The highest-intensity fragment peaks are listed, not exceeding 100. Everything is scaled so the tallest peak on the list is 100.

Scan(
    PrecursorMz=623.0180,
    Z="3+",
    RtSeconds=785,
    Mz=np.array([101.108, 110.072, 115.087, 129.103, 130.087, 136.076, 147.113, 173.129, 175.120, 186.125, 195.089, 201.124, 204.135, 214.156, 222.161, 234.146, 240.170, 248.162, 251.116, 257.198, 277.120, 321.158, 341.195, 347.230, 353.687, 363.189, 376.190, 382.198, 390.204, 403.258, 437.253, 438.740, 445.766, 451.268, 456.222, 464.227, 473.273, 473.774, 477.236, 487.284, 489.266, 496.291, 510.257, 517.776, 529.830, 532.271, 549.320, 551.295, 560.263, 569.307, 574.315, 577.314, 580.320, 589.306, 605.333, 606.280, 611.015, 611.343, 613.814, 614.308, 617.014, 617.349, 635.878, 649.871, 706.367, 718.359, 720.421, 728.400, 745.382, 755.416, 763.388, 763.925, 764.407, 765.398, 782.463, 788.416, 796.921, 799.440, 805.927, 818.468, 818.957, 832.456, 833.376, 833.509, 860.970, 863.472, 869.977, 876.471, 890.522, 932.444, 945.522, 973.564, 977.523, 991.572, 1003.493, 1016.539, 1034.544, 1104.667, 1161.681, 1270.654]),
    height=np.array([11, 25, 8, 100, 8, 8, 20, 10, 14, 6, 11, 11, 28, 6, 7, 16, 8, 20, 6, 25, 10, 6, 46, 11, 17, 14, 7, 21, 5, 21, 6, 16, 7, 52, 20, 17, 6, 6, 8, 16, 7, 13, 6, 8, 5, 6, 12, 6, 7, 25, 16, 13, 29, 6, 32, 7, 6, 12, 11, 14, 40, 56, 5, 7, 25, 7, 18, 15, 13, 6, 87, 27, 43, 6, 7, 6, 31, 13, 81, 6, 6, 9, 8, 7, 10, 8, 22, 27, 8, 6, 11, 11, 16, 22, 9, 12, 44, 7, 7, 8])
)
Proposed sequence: KKPH[Oxidation]VNIGTIGHIDHGK
ID confidence: weak, 60%
Alternatives: KKP[Oxidation]HVNIGTIGHIDHGK [very weak, 15%]
Measured neutral mass: 1866.032 Da
Peak identities (top candidate): b2²⁺ (129.103) | y7 (763.388) | y15²⁺ (805.927) | parent-H2O³⁺ iso1 (617.349) | y3 (341.195) | y10 (1034.544) | parent-H2O³⁺ (617.014) | y15-H2O²⁺ (796.921) | y16³⁺ (580.320) | y2 (204.135) | y8 (876.471) | b14²⁺ (763.925) | y5 (569.307) | immonium H (110.072) | b2 (257.198) | y6 (706.367) | y16²⁺ (869.977) | b9 (991.572) | y7²⁺ (382.198) | y4 (456.222) | y1 (147.113) | b6 (720.421) | int. PH[Oxidation]VN (464.227) | y6²⁺ (353.687) | y11²⁺ (574.315) | y9 (977.523) | y8²⁺ (438.740) | b9-H2O²⁺ (487.284) | int. PH[Oxidation]VNI (577.314) | b9²⁺ (496.291) | y7-H2O (745.382) | y10-H2O (1016.539) | b9-H2O (973.564) | a1 (101.108) | int. GH (195.089) | b16²⁺ (860.970) | b15²⁺ (832.456) | b2-NH3 (240.170) | b8 (890.522) | y1-NH3 (130.087) | y10²⁺ (517.776) | b11 (1161.681) | b10 (1104.667) | b12²⁺ (649.871) | y9²⁺ (489.266) | b8²⁺ (445.766) | b7 (833.509) | b14-NH3²⁺ (755.416) | y2-H2O (186.125) | int. PH[Oxidation] (251.116) | b8-NH3²⁺ (437.253) | y5-H2O (551.295)

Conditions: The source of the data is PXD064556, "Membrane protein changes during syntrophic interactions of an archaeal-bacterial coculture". The study covers Nitratidesulfovibrio vulgaris str. Hildenborough and Methanococcus maripaludis S2. Conditions of this sample: material: whole cells; medium: CCMA medium, anaerobic, 37 °C; time: stationary phase. Proteolysis was carried out with trypsin. Fragmentation: HCD; instrument: Orbitrap Exploris 480.